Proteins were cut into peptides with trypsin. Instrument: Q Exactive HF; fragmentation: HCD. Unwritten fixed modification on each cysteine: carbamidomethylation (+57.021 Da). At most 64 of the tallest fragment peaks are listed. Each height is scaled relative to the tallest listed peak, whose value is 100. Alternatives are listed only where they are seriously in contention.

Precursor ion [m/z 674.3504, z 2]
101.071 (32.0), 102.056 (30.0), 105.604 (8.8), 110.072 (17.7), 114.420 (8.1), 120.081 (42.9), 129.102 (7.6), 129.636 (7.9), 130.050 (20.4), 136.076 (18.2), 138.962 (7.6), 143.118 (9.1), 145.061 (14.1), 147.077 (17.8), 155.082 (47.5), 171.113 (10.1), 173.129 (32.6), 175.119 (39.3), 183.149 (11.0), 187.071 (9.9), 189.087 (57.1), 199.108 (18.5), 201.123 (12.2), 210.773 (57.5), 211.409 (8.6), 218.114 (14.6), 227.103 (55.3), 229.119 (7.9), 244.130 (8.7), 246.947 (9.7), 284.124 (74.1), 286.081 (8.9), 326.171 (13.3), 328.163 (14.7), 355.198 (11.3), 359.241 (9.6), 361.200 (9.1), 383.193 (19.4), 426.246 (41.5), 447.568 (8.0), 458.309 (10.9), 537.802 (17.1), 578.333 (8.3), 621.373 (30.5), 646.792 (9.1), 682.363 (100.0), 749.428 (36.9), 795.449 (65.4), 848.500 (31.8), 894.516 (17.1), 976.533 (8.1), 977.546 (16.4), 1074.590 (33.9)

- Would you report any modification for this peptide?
  No, none to report.

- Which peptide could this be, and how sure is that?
  SGEPEVQYVALR
Certainty: almost certain

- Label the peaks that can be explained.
  175.12 is y1; 359.24 is y3; 458.31 is y4; 621.37 is y5; 749.43 is y6; 848.50 is y7; 977.55 is y8; 1074.59 is y9; 537.80 is y9++; 145.06 is b2; 284.12 is GEP internal; 326.17 is PEV internal; 101.07 is imm Q; 102.06 is imm E; 136.08 is imm Y

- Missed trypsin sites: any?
  It has none.

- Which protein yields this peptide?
  AP-2 complex subunit beta (AP2B1, P63010), residues 293 to 304.

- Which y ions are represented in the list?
  y1, y3, y4, y5, y6, y7, y8 and y9.